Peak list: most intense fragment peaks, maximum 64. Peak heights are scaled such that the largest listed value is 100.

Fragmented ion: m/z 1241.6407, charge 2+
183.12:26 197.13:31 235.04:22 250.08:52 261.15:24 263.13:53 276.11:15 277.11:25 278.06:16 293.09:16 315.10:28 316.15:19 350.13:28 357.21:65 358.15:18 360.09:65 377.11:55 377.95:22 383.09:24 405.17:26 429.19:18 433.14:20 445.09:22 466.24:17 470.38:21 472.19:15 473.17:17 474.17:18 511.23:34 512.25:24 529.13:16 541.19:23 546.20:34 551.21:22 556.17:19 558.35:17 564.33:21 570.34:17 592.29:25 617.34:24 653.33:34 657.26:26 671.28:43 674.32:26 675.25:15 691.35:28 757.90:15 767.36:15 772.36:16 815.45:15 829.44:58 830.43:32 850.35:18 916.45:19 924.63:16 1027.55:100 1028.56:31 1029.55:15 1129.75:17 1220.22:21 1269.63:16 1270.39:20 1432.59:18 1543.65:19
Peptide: YVNYPVWQYLEPTPDFLPIK
Estimated confidence: 90%
Chemical formula: C123H172N24O31; Theoretical neutral mass: 2481.2620 Da; Precursor error: +1.9 ppm; Intensity explained: 34%; Backbone bonds with an ion: 9 of 19; Source protein: DUF427 domain-containing protein (Tery_0094, Q11A75); Position in protein: 98-117; Protein's organism: Trichodesmium erythraeum; Measured neutral mass: 2481.267 Da; Order not fixed by the main ion series: Y1-V2, Y4-Q8, L10-E11, P12-T13, P14-D15, P18-K20
Peaks accounted for: {"y9": 1027.55, "b3-NH3": 360.09, "y3": 357.21, "y7": 829.44, "b3": 377.11, "b2": 263.13, "y7 isotope": 830.43, "y9 isotope": 1028.56, "y5": 617.34, "a2": 235.04, "y4": 470.38, "y3 isotope": 358.15, "y12": 1432.59, "y11": 1269.63}

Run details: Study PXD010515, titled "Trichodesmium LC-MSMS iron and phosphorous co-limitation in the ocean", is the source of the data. Species sampled: Trichodesmium erythraeum IMS101. Experimental condition: strain: IMS101. Protein cleavage by trypsin. These spectra were measured on Orbitrap Fusion. Low-resolution MS/MS; allow 0.5 m/z on fragment masses.